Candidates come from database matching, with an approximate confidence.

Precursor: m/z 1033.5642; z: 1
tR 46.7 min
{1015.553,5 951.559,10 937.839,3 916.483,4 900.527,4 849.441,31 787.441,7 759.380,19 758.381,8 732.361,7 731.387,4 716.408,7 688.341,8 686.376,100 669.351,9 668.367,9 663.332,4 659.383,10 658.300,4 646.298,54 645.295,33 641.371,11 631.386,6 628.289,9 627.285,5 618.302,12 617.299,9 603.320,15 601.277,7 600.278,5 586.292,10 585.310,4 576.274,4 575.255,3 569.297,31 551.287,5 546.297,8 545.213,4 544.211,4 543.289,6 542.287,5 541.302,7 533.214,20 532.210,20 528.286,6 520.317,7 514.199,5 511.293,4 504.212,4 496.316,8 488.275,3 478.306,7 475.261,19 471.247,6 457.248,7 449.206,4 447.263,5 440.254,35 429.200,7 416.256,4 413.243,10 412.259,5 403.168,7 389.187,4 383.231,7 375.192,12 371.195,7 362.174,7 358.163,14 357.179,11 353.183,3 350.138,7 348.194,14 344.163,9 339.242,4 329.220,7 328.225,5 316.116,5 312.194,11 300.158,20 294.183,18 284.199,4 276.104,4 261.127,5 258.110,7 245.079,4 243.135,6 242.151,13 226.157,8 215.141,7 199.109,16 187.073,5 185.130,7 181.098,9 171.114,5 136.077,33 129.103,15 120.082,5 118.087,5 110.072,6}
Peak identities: y1 +V (118.087); y3 +QE (375.192); y4 +L (488.275); y6 +PT (686.376); y7 +Y (849.441); b2 +AL (185.130); b3 +Y (348.194); b5 +PT (546.297); b6 +L (659.383); b7 +Q (787.441); b8 +E (916.483); y3-H2O (357.179); y4-NH3 (471.247); y6-H2O (668.367); y6-NH3 (669.351); b5-H2O (528.286); b6-H2O (641.371); a6 (631.386); precursor-H2O (1015.553); int(PTL-H2O) (294.183); int(PTL) (312.194); int(YPT-H2O) (344.163); int(LQE-H2O) (353.183); int(YPT) (362.174); int(LQE) (371.195); int(PTLQ) (440.254); int(LYPT) (475.261); int(PTLQE) (569.297); immonium Y (136.077)
Best hit: ALYPTLQEV
Confidence in the match: 0.99
Not ruled out: none close
Calculated mass: 1032.5492 Da | Bonds covered: 6 of 8 | From protein: ATP-binding cassette sub-family A member 13 (ABCA13, Q86UQ4) | Taxon: Homo sapiens | Neutral mass: 1032.557 Da

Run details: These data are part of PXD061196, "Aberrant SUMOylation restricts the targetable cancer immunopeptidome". Sampled organism(s): Homo sapiens. The sample: strain: Karpas-1106P; material: cells (cell line); health: primary mediastinal large B-cell lymphoma; extract: HLA class-I bound peptides (W6/32 immunopurification). These peptides were analyzed without prior protease digestion. Instrument and fragmentation method: Q Exactive, HCD.